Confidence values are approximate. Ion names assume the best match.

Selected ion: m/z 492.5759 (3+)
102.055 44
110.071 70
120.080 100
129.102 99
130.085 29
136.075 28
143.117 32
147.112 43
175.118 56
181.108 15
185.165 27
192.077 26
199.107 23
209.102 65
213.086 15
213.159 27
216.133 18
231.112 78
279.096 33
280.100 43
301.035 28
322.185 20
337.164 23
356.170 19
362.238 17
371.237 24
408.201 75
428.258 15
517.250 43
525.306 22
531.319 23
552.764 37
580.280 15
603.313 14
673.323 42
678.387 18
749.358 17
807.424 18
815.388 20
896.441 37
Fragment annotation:
y1 +K: 147.112
y3 +SK: 362.238
y6 +EEE: 749.358
y7 +F: 896.441
y8++ +H: 517.250
y9++ +A: 552.764
b5: 580.280
y1-H2O: 129.102
y1-NH3: 130.085
a2: 231.112
internal-IAH: 322.185
internal-AHF: 356.170
immonium E: 102.055
immonium H: 110.071
immonium F: 120.080
Peptide call: [-17.0265]-QFIAHFEEESKK (confident, 99%)
Mods: cyclisation to pyroglutamate on the N-terminus; Molecular formula: C68H98N16O21; Monoisotopic mass: 1474.7092 Da; Error: -2.3 ppm; Share of listed intensity explained: 48%; Cleavages seen: 6 of 11; Taxon: Nitrospira moscoviensis; Neutral mass: 1474.706 Da; Residues whose order the peaks leave open: Q1-I3, S10-K11

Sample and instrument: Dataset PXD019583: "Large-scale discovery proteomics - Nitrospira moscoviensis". Sample origin: Nitrospira moscoviensis. Sample details: run type: fraction series; strain: M-1; genome: NZ_CP011801.1; material: cells; medium: NOB mineral salts medium with nitrite; setting: membrane bioreactor, steady state; extract: soluble protein fraction, high pH reversed-phase fractionated; fraction: high pH fraction 3. The proteins underwent trypsin digestion. The mass spectrometer was Q Exactive.